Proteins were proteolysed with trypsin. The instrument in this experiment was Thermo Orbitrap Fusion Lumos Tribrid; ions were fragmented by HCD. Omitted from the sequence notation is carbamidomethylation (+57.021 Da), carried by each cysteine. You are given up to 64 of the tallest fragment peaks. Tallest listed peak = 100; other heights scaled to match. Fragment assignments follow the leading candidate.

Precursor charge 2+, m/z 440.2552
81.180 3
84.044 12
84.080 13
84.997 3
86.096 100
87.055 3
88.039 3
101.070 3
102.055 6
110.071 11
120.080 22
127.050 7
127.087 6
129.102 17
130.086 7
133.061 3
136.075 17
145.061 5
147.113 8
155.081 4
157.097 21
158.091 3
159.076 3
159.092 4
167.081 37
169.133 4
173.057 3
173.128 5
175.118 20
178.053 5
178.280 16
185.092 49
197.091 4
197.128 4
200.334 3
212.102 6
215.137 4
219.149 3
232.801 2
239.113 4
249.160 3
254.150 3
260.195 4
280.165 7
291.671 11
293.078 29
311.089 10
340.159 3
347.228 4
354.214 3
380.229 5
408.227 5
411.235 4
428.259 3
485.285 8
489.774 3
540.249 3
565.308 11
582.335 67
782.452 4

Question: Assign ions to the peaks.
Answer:
175.118,y1
428.259,y4
485.285,y5
582.335,y6
291.671,y6(2+)
782.452,y8
185.092,b2
158.091,y1-NH3
354.214,y3-NH3
411.235,y4-NH3
565.308,y6-NH3
167.081,b2-H2O
280.165,b3-H2O
157.097,a2
127.087,int PG-CO
155.081,int PG
169.133,int PV-CO
197.128,int PV
212.102,int PGG
254.150,int GPV
408.227,int PGGPV
86.096,Imm-L/I

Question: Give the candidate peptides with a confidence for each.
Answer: PSIPGGPVR (confidence 99%)

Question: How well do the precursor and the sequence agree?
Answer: That is an error of -1.8 ppm, since the calculated m/z is 440.2560.

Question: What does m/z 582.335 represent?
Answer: m/z 582.335 is identified as y6, representing the last 6 residues (PGGPVR), charge 1+.

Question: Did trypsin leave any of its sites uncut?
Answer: None were missed.